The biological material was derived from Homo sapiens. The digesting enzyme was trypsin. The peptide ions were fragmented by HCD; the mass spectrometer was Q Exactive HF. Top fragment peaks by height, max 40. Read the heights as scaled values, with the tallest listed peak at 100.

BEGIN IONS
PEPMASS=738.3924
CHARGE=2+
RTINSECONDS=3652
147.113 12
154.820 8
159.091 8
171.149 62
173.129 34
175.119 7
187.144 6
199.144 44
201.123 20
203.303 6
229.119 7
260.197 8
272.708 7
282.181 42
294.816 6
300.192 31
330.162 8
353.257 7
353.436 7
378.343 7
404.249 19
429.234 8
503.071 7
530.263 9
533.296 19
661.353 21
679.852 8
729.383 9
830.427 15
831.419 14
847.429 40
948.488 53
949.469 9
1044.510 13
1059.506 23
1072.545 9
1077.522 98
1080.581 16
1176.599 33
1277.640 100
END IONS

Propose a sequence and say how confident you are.
  VVTVETWQEGSLK (very strong)

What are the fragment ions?
147.11 (y1) | 159.09 (imm(W)) | 171.15 (a2) | 173.13 (VT-28 internal) | 199.14 (b2) | 201.12 (VT internal) | 229.12 (VE internal) | 260.20 (y2) | 282.18 (b3-18) | 300.19 (b3) | 404.25 (y4) | 429.23 (VTVE internal) | 530.26 (y9-18^2) | 533.30 (y5) | 661.35 (y6) | 679.85 (y12-18^2) | 729.38 (precursor-18^2) | 847.43 (y7) | 948.49 (y8) | 1059.51 (y9-18) | 1072.55 (b9) | 1077.52 (y9) | 1176.60 (y10) | 1277.64 (y11)

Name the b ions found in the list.
b2, b3 and b9.